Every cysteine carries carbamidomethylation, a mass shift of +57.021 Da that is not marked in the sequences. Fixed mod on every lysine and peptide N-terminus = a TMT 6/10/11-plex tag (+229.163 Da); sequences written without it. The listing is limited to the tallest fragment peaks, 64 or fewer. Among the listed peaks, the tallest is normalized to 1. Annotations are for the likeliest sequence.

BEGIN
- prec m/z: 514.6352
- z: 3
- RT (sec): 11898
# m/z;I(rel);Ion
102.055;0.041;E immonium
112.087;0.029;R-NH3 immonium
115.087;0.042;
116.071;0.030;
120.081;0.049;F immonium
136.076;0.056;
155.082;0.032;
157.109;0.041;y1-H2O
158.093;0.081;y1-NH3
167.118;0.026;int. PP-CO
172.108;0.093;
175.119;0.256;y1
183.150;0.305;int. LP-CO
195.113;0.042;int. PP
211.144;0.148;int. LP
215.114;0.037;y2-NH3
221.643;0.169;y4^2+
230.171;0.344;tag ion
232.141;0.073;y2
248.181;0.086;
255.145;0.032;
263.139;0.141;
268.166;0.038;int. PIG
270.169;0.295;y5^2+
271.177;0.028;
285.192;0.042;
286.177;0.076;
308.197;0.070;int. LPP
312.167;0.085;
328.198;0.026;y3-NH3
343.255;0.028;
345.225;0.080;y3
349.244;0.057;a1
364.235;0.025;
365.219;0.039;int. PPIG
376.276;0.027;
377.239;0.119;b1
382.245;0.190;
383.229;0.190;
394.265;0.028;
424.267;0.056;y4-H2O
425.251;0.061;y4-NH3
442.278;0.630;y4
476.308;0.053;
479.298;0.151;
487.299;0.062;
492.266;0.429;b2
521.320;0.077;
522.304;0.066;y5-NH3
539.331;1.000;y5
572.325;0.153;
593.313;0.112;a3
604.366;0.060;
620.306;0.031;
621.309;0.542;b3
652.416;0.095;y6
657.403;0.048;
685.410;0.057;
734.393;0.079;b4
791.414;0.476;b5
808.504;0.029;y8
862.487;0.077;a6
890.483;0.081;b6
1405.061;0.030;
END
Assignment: FDEIGVLPPIGR - near certain, 99%
Mods: only the fixed ones; Molecular formula: C69[13C]4H117N16[15N]O19; Theoretical neutral mass: 1540.8816 Da; Precursor mass error: +1.4 ppm; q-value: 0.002; Peptide ends: one end was not made by the enzyme; Residues the ladder does not order: none

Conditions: Taxon: Emiliania huxleyi. Enzyme: trypsin. Tandem mass spectra were obtained on Q Exactive HF by means of HCD fragmentation.